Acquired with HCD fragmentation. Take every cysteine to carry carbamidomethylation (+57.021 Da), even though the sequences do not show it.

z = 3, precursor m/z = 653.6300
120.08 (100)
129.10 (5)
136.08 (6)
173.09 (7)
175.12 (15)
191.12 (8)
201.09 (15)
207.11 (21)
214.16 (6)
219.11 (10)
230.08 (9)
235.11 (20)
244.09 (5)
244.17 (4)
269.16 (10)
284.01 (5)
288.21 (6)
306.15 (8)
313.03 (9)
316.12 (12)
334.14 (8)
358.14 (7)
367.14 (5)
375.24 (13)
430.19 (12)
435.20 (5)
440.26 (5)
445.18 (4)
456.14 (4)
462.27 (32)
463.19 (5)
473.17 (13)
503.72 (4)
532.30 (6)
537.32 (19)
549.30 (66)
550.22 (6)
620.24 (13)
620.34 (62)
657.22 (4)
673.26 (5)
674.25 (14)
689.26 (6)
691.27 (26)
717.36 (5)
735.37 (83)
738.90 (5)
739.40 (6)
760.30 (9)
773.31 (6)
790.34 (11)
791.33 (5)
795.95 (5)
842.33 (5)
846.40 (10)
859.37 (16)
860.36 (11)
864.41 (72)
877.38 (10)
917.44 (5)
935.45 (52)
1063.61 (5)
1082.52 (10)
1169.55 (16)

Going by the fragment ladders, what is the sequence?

Precursor record: m/z 653.6300 | charge 3+ | neutral mass 1957.868 Da.

Reading from the C-terminal end, the y series starts at water plus a proton (19.018):
y1 175.12: +156.10 = R
y2 288.21: +113.09 = L/I
y3 375.24: +87.03 = S
y4 462.27: +87.03 = S
y5 549.30: +87.03 = S
y6 620.34: +71.04 = A
y7 735.37: +115.03 = D
y8 864.41: +129.04 = E
y9 935.45: +71.04 = A
y10 1082.52: +147.07 = F
y11 1169.55: +87.03 = S
Gap between the last y ion and the whole peptide (MH+): 789.33 = an unresolved gap

From the N-terminus, the b series, with one proton (1.007) as its origin:
b2 230.08: +229.07 = a gap that may be D + N (this step gives no order)
b3 358.14: +128.06 = Q
b4 473.17: +115.03 = D
b5 620.24: +147.07 = F
b6 691.27: +71.03 = A
b7 790.34: +99.07 = V
b8 877.38: +87.04 = S

Putting the steps together: (229.07 Da)QDFAVSFAEDASSSLR. This is not a full sequence. L = Leu or Ile.

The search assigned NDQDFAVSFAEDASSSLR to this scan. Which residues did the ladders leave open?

The gap of 229.07 is ND, calculated 229.070.
Peptide mass: 1957.865 Da (calculated).

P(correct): 0.90
Fragment assignments: [(120.08, "immonium F"), (173.09, "int. AE-CO"), (175.12, "y1"), (191.12, "int. FA-CO"), (201.09, "int. AE"), (207.11, "int. SF-CO"), (219.11, "int. FA"), (230.08, "b2"), (235.11, "int. SF"), (244.09, "int. DQ"), (288.21, "y2"), (306.15, "int. SFA"), (316.12, "int. AED"), (334.14, "int. DFA"), (358.14, "b3"), (375.24, "y3"), (456.14, "b4-NH3"), (462.27, "y4"), (473.17, "b4"), (549.30, "y5"), (620.24, "b5"), (620.34, "y6"), (673.26, "b6-H2O"), (674.25, "b6-NH3"), (691.27, "b6"), (717.36, "y7-H2O"), (735.37, "y7"), (773.31, "b7-NH3"), (790.34, "b7"), (846.40, "y8-H2O"), (859.37, "b8-H2O"), (864.41, "y8"), (877.38, "b8"), (917.44, "y9-H2O"), (935.45, "y9"), (1082.52, "y10"), (1169.55, "y11")]